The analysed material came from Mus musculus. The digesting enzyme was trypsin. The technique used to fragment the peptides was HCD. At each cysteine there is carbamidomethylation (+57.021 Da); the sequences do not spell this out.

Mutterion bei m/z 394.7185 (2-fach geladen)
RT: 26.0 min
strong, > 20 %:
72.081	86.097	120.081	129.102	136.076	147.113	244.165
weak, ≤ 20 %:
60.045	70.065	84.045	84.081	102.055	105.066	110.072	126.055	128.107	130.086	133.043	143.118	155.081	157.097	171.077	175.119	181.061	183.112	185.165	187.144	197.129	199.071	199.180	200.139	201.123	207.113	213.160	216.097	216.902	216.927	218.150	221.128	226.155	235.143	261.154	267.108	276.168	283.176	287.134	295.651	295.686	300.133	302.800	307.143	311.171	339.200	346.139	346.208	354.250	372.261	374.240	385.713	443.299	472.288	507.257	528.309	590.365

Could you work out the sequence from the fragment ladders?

For precursor m/z 394.7185 and charge 2+: neutral mass 787.422 Da.

In the y series, reading runs from the C-terminus and begins at water plus a proton (19.018):
y1 147.113: +128.095 = K
y2 244.165: +97.052 = P
y3 372.261: +128.096 = K
y4 443.299: +71.038 = A
y5 590.365: +147.066 = F
Remaining mass between the last y ion and MH+: 198.06 = a gap of unknown composition

For the b series, read from the N-terminus and start from a proton (1.007):
b(n) 199.071: +198.064 = a gap of unknown composition
b(n) 346.139: +147.068 = F

These singly charged ions give only part of the sequence: [198.064 Da]FAKPK.

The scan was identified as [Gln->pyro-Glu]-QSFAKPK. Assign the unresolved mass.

[Gln->pyro-Glu]-QS accounts for the 198.064 gap (calc. 198.064).
Total: 787.423 Da calculated, 787.422 Da from the precursor.

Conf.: 99%
Ion assignments: 60.045 -> immonium S; 70.065 -> immonium P; 84.045 -> a1; 84.081 -> immonium K-NH3; 120.081 -> immonium F; 129.102 -> y1-H2O; 130.086 -> y1-NH3; 147.113 -> y1; 171.077 -> a2; 181.061 -> b2-H2O; 199.071 -> b2; 226.155 -> y2-H2O; 244.165 -> y2; 295.686 -> y5(2+); 339.200 -> y6(2+); 346.139 -> b3; 354.250 -> y3-H2O; 372.261 -> y3; 385.713 -> prec-H2O(2+); 443.299 -> y4; 590.365 -> y5